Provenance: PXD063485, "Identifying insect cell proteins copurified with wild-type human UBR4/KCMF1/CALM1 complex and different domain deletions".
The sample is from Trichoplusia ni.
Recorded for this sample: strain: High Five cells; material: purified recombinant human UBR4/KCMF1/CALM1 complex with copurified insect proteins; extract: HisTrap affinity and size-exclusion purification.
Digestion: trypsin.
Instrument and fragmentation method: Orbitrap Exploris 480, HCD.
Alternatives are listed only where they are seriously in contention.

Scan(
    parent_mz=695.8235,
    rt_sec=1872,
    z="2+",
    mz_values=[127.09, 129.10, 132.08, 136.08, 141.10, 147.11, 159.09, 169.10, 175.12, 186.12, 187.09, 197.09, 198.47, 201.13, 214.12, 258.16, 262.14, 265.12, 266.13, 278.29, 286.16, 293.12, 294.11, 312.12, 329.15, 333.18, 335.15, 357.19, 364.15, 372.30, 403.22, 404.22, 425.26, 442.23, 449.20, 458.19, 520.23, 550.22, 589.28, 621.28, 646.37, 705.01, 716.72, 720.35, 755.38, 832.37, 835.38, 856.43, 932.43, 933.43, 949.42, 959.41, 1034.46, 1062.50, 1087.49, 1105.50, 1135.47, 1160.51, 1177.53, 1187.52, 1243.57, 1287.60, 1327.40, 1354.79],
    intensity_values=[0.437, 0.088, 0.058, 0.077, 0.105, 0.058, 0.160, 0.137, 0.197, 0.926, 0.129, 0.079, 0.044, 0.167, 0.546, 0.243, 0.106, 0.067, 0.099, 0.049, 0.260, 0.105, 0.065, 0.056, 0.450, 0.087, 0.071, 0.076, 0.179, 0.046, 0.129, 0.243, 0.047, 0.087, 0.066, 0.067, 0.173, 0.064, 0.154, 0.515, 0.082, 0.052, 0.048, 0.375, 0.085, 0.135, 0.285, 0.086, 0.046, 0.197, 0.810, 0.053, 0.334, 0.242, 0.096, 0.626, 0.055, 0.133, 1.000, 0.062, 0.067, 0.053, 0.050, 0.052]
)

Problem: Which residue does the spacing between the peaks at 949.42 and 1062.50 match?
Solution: Difference 113.08, in line with leucine or isoleucine (L/I) (residue mass 113.08).

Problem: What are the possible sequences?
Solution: NVDINDVTANC[+57.0215]R (firm, 99%)

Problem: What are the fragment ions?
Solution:
175.12 → y1
186.12 → a2
197.09 → b2-NH3
201.13 → internal VT
214.12 → b2
312.12 → b3-NH3
329.15 → b3
335.15 → y2
442.23 → b4
449.20 → y3
458.19 → internal DIND
520.23 → y4
621.28 → y5
720.35 → y6
835.38 → y7
949.42 → y8
1062.50 → y9
1160.51 → y10-NH3
1177.53 → y10

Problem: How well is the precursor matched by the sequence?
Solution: The error is +1.3 ppm relative to the theoretical m/z of 695.8226.

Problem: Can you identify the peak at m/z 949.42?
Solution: Assignment for m/z 949.42: y8, i.e. the last 8 residues (NDVTANCR), charge 1+.

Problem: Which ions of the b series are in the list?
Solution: b2, b3 and b4.

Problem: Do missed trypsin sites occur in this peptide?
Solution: No, none.